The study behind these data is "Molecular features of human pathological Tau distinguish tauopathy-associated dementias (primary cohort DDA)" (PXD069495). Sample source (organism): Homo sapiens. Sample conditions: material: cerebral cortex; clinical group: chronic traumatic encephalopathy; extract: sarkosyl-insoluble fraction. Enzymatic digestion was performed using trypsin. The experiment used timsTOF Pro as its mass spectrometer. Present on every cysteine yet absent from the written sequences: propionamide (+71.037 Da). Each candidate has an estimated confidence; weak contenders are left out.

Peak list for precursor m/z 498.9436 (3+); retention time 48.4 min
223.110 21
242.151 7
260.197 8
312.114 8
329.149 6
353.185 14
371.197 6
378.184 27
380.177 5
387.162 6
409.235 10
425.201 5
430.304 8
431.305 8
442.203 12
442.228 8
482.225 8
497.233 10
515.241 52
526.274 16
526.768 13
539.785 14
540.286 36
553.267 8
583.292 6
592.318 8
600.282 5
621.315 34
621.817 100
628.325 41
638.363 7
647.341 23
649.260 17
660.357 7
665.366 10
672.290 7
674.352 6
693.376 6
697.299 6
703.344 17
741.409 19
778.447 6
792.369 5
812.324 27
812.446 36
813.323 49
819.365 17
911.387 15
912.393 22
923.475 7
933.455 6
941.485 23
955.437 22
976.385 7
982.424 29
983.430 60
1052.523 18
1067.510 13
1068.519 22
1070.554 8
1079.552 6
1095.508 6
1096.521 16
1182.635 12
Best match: IAQLQEALLHCGK 0.99
Mods: only the fixed ones
Elemental formula: C65H111N19O19S
Precursor error: +4.4 ppm
Intensity explained: 31%
Observed mass: 1493.809 Da
Order taken from the database: I1-Q3, L4-Q5, C11-K13
Peaks accounted for: y3 = 378.184; y4 = 515.241; y5 = 628.325; y6 = 741.409; y7 = 812.446; y8 = 941.485; y10 = 1182.635; y4-H2O = 497.233; y8-H2O = 923.475; y9-NH3 = 1052.523; y9-H2O++ = 526.274; y9-NH3++ = 526.768; y11-NH3++ = 647.341; b6-H2O = 665.366; int. QEA = 329.149; int. LHC = 425.201; int. LQEA = 442.228